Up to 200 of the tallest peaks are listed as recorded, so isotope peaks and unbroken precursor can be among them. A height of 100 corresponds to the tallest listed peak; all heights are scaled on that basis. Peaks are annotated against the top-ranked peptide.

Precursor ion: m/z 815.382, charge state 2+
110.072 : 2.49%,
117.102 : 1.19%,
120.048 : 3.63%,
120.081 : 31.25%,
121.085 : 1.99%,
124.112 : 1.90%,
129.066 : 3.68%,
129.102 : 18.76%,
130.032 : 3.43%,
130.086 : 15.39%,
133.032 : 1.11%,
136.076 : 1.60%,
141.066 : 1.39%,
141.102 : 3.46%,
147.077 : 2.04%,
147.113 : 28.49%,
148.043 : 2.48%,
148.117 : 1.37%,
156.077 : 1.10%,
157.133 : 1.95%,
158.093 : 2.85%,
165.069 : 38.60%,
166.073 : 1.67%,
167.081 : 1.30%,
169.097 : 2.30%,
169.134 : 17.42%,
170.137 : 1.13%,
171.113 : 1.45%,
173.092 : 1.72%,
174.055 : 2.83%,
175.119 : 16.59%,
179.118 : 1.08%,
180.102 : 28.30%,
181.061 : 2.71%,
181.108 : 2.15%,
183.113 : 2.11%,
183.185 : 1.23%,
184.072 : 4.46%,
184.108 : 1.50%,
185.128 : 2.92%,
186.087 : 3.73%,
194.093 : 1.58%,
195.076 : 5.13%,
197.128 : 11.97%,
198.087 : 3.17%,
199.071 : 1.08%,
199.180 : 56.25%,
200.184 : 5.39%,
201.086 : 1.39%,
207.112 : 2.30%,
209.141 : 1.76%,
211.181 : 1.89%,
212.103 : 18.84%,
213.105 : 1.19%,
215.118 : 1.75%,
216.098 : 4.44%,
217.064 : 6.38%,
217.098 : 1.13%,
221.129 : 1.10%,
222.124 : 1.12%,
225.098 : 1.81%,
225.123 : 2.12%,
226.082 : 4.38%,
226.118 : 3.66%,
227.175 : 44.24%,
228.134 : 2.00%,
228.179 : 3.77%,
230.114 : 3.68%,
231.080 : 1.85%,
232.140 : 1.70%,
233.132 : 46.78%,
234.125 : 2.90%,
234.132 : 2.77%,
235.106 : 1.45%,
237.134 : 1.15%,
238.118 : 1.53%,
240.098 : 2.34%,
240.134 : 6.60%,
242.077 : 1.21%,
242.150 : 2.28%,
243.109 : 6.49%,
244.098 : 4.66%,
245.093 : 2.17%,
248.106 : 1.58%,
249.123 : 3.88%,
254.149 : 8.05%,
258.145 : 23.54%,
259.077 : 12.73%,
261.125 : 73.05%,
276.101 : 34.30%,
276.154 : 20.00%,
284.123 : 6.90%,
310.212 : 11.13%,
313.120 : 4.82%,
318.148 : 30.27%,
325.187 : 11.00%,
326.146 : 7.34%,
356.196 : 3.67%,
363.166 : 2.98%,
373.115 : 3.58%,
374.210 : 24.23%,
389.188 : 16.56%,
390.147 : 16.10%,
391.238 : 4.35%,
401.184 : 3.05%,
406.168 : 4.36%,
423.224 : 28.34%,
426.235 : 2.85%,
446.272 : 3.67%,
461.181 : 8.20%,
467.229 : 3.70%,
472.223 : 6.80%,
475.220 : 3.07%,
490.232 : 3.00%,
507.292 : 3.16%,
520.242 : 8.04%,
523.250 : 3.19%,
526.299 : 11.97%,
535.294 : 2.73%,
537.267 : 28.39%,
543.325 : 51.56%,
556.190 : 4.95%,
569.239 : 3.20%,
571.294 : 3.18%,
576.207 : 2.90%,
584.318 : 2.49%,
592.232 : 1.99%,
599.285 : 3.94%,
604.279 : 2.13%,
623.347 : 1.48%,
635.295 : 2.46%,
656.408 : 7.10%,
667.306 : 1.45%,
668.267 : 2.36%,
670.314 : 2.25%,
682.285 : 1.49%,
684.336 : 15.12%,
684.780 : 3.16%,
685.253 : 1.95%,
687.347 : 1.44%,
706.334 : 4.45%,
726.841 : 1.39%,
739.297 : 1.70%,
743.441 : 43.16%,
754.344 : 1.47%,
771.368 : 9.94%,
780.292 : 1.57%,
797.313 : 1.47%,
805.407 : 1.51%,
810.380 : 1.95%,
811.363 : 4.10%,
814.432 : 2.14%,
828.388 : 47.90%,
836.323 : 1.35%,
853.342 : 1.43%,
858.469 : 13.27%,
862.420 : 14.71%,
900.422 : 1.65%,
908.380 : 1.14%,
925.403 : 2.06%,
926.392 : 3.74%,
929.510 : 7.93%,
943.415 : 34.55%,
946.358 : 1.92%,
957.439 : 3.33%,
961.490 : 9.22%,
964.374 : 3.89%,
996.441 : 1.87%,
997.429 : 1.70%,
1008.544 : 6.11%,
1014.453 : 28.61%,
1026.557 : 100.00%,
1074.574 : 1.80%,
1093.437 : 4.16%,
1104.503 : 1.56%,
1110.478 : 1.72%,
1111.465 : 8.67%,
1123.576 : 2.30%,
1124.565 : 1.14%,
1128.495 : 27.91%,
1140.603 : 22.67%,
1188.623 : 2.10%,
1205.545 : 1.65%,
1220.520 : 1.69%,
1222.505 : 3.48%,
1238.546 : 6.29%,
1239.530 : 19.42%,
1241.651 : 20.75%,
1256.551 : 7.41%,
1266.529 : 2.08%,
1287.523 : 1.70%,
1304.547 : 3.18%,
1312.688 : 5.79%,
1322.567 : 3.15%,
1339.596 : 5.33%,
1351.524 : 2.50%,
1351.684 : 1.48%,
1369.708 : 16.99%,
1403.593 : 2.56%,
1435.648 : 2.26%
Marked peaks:
147.11,y1
276.15,y2
423.22,y3
537.27,y4
684.34,y5
771.37,y6
828.39,y7
943.42,y8
1014.45,y9
1128.50,y10
1256.55,y11
1403.59,y12
227.18,b2
374.21,b3
687.35,b6
129.10,y1-H2O
130.09,y1-NH3
258.15,y2-H2O
520.24,y4-NH3
667.31,y5-NH3
754.34,y6-NH3
810.38,y7-H2O
811.36,y7-NH3
925.40,y8-H2O
926.39,y8-NH3
996.44,y9-H2O
997.43,y9-NH3
1110.48,y10-H2O
1111.47,y10-NH3
1238.55,y11-H2O
1239.53,y11-NH3
1339.60,y12-CH4SO
310.21,b3-CH4SO
356.20,b3-H2O
599.29,b5-NH3
623.35,b6-CH4SO
199.18,a2
389.19,int(LM[+15.9949]Q)
461.18,int(M[+15.9949]QNA)
120.08,Imm-F
121.09,Imm-F iso1
148.12,y1 iso1
200.18,a2 iso1
228.18,b2 iso1
Assignment: LLM[+15.9949]QNADGSFNFEK
How sure: secure, 99%
Modifications: oxidation on M3 | Molecular formula: C71H108N18O24S | Calculated mass: 1628.7505 Da | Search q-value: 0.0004

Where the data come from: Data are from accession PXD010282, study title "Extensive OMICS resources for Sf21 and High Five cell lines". Organisms in this study: Spodoptera frugiperda and Trichoplusia ni. Sample details: strain: Sf21; material: cells; extract: tryptic peptides, high pH reversed-phase prefractionated; method: MaxQuant Andromeda peak list, HCD FTMS. Enzyme used for proteolysis: trypsin. Note that fragments of known charge are reported as if singly charged.